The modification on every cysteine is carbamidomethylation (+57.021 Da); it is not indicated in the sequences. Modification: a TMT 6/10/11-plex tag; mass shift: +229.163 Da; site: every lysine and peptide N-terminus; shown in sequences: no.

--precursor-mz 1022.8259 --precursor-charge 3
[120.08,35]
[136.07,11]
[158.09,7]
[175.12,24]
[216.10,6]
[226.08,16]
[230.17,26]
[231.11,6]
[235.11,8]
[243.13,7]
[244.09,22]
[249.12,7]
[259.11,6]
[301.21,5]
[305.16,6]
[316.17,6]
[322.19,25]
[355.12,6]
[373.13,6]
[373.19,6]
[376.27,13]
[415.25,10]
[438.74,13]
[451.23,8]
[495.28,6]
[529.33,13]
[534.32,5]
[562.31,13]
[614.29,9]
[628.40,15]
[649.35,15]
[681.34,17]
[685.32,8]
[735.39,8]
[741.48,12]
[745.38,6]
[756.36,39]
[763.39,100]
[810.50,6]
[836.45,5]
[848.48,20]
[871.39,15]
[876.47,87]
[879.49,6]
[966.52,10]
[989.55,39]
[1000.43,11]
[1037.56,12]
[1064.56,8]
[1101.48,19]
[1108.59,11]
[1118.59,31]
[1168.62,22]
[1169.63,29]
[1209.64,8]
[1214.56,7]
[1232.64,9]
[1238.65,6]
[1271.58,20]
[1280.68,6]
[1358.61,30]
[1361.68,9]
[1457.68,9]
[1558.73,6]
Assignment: ANFSNILENEFTVSGLTEDAAYEFR
Reliability: confident, 99%
Mods: only the fixed ones
Molecular formula: C134[13C]4H205N32[15N]O46
Calculated mass: 3065.4821 Da
Cleavages seen: 24 of 24
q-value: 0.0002
Assigned peaks: 120.08 = immonium F, 136.07 = immonium Y, 158.09 = y1-NH3, 175.12 = y1, 216.10 = internal EN-CO, 226.08 = internal EN-H2O, 230.17 = cleaved tag, 231.11 = internal FT-H2O, 235.11 = internal FS, 243.13 = internal LE, 244.09 = internal EN, 249.12 = internal FT, 301.21 = b1, 305.16 = y2-NH3, 322.19 = y2, 355.12 = internal ENE-H2O, 373.13 = internal ENE, 415.25 = b2, 451.23 = y3, 534.32 = a3, 562.31 = b3, 614.29 = y4, 649.35 = b4, 685.32 = y5, 735.39 = a5, 745.38 = b5-H2O, 756.36 = y6, 763.39 = b5, 848.48 = a6, 871.39 = y7, 876.47 = b6, 989.55 = b7, 1000.43 = y8, 1101.48 = y9, 1118.59 = b8, 1214.56 = y10, 1232.64 = b9, 1271.58 = y11, 1358.61 = y12, 1361.68 = b10, 1457.68 = y13, 1558.73 = y14

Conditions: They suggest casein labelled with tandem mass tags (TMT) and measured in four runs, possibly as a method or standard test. Digestion was done with trypsin. Which fragmentation method? HCD.